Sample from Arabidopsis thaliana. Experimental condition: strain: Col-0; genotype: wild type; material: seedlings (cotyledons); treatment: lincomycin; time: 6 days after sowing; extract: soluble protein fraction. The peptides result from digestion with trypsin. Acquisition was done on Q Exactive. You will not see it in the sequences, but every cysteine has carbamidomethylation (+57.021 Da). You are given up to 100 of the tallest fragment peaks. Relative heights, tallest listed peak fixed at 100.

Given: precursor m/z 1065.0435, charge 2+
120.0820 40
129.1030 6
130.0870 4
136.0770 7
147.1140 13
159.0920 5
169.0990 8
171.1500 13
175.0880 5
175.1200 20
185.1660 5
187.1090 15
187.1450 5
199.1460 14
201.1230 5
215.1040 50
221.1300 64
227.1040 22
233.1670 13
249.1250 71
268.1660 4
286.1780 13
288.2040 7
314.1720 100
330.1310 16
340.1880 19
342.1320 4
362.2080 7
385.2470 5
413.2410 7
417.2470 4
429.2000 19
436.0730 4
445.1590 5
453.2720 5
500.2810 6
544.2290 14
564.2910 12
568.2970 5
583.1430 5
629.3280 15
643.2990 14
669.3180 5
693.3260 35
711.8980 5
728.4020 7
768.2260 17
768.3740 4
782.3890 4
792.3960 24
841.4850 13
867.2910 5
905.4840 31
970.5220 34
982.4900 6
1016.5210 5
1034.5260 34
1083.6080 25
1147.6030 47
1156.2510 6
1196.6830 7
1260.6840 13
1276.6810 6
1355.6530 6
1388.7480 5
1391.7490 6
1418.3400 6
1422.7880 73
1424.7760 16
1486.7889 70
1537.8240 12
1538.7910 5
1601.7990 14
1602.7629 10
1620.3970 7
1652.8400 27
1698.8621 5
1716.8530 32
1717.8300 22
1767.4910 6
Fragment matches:
175.1200,y1 +R
288.2040,y2 +L
417.2470,y3 +E
564.2910,y4 +M[Oxidation]
693.3260,y5 +E
792.3960,y6 +V
905.4840,y7 +L
1034.5260,y8 +E
1147.6030,y9 +L
1260.6840,y10 +L
1486.7889,y12 +PE
1601.7990,y13 +D
1716.8530,y14 +D
215.1040,b2 +VD
314.1720,b3 +V
413.2410,b4 +V
643.2990,b6 +DD
982.4900,b9 +PEL
629.3280,y5-CH4SO
728.4020,y6-CH4SO
841.4850,y7-CH4SO
970.5220,y8-CH4SO
1016.5210,y8-H2O
1083.6080,y9-CH4SO
1422.7880,y12-CH4SO
1537.8240,y13-CH4SO
1652.8400,y14-CH4SO
187.1090,a2
286.1780,a3
385.2470,a4
171.1500,internal VV-CO
199.1460,internal VV
227.1040,internal PE
330.1310,internal VDD
340.1880,internal PEL
342.1320,internal DPE
429.2000,internal DVVD
453.2720,internal PELL
First choice: VDVVDDPELLELVEM[Oxidation]ELR
Confidence: very high
Close rivals: n/a
Elemental formula: C92H153N21O34S
Matched intensity: 66%
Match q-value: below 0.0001
Neutral mass: 2128.072 Da